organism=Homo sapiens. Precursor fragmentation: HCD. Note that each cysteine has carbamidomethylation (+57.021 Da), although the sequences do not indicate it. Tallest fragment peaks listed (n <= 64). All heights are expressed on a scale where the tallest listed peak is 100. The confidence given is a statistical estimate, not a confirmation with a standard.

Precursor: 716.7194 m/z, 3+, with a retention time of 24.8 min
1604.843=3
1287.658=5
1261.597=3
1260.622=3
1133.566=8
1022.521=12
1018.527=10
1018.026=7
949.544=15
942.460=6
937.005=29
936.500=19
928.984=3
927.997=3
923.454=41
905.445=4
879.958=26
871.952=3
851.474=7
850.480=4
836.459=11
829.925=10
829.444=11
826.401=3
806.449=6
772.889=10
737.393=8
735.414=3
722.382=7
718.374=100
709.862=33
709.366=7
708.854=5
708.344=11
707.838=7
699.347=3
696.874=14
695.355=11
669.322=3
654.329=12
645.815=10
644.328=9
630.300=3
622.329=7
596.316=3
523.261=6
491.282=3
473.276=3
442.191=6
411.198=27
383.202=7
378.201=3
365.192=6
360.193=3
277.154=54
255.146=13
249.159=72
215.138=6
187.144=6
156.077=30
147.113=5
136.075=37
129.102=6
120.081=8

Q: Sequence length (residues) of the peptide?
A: The peptide has 19 residues.

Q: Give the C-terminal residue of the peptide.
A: Histidine (H).

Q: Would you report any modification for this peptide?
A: No reportable modification.

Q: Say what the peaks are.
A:
136.075,Imm-Y
156.077,y1
187.144,IT-CO internal
215.138,IT internal
249.159,a2
255.146,y2
277.154,b2
360.193,YIT-H2O internal
365.192,y3-H2O
378.201,YIT internal
383.202,y3
442.191,PTEN internal
473.276,b4-H2O
491.282,b4
596.316,y5
644.328,y11^2
669.322,PTENVQ internal
708.344,y6-NH3
722.382,y13^2
772.889,y14^2
826.401,y7
829.444,y15^2
879.958,y16^2
905.445,y8-H2O
923.454,y8
927.997,y17-NH3^2
936.500,y17^2
937.005,y17^2 isotope
1018.026,y18^2
1018.527,y18^2 isotope
1022.521,y9
1133.566,y10-NH3
1287.658,y11

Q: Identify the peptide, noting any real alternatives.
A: IYITLTGVHQVPTENVQVH
Est. probability: 0.99

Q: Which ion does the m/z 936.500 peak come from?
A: Ion y17^2 is the peak at m/z 936.500: the last 17 residues (ITLTGVHQVPTENVQVH), charge 2+.

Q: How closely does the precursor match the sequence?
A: Error -0.5 ppm vs. calculated m/z 716.7198.

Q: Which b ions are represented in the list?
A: b2 and b4.

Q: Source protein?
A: Calcyclin-binding protein (CACYBP, Q9HB71), residues 89 to 107.